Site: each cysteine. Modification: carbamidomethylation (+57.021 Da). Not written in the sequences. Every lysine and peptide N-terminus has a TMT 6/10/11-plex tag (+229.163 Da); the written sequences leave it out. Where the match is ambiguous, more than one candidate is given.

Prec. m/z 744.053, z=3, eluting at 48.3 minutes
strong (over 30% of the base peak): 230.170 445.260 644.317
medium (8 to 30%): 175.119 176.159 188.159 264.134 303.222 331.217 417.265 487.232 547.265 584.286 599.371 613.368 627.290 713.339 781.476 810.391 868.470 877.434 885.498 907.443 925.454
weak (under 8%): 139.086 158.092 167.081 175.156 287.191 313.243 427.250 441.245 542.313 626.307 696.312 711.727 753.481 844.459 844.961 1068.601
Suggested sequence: TNPPTQKPPS[+79.9663]PPMSGR
P(correct): 99%
Modified residues: phosphorylation on S10
Formula: C88[13C]8H159N24[15N]2O30PS
Matched intensity: 72%
Bonds covered: 8 of 15
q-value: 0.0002
Protein's organism: Homo sapiens
Observed mass: 2229.137 Da
Fragment assignments: y1-NH3 at 158.092 | y1 at 175.119 | intact tag at 230.170 | a1 at 303.222 | b1 at 331.217 | a2 at 417.265 | b2-H2O at 427.250 | b2 at 445.260 | b3 at 542.313 | y5 at 547.265 | b7++ at 613.368 | y6-H2O at 626.307 | y6-NH3 at 627.290 | y6 at 644.317 | y7-H3PO4 at 713.339 | int(PPTQK) at 781.476 | y8-H3PO4 at 810.391 | y14-H3PO4++ at 844.459 | y14-H3PO4++ iso1 at 844.961 | b6 at 868.470 | y9-H3PO4 at 907.443

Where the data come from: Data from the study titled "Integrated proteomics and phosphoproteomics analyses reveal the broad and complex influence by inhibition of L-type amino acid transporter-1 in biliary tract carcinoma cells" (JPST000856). Sampled organism(s): Homo sapiens. Sample details: strain: KKU-100; material: biliary tract cancer cells; extract: IMAC phosphopeptide enrichment. Protein digestion was performed with trypsin. What were the spectra measured on? Q Exactive.